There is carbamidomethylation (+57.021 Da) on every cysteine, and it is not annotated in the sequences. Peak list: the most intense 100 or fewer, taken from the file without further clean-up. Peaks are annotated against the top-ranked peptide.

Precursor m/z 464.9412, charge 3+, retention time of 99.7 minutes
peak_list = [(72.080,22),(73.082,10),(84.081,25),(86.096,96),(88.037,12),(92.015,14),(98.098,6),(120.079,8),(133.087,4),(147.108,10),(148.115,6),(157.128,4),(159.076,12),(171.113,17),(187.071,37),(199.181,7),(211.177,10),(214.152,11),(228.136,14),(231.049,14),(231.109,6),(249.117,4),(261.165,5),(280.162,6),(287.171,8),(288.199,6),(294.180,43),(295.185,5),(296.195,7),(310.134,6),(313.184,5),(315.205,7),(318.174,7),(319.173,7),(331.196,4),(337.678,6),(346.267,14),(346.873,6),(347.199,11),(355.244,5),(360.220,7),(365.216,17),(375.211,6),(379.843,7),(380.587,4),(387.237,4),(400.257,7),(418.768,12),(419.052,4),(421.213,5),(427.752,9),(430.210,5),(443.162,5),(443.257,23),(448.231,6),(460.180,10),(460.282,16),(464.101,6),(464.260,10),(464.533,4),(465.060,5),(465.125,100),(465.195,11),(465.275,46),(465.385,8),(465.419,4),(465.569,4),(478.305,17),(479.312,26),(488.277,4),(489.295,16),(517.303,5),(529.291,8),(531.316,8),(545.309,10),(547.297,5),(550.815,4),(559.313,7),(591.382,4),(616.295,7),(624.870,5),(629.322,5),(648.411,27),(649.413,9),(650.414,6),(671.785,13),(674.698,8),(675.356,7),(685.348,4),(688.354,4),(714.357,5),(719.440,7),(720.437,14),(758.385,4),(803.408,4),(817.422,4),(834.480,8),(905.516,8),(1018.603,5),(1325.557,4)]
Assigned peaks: 72.080 imm(V) | 84.081 imm(K-NH3) | 86.096 imm(L/I) | 120.079 imm(F) | 171.113 b2 | 228.136 b3 | 294.180 y2 | 295.185 y2+i | 296.195 y5²⁺ | 360.220 y7²⁺ | 365.216 y3 | 478.305 y4 | 488.277 b5 | 559.313 b6 | 591.382 y5 | 648.411 y6 | 649.413 y6+i | 650.414 y6+2i | 719.440 y7 | 834.480 y8 | 905.516 y9 | 1018.603 y10
Best candidate: VAGFLADAGILAFK [0.90]
Modifications: none | Mass error: +14.7 ppm | Explained intensity: 32% | Backbone bonds with an ion: 11 of 13 | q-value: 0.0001 | Observed mass: 1391.802 Da

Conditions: The sample comes from Haloferax mediterranei ATCC 33500. Conditions of this sample: strain: R-4 (ATCC 33500); material: membrane fraction (detergent micelles); genotype: wild type; treatment: anaerobic with 50 mM nitrate (denitrifying); time: 6 days anaerobic incubation; medium: 20% salt water with 0.5% yeast extract; extract: Triton X-100 solubilised membrane proteins; method: reversed-phase peptide LC, positive ESI QTOF, Auto MS/MS. Peptides were produced with trypsin as the protease. Ion dissociation was performed by CID.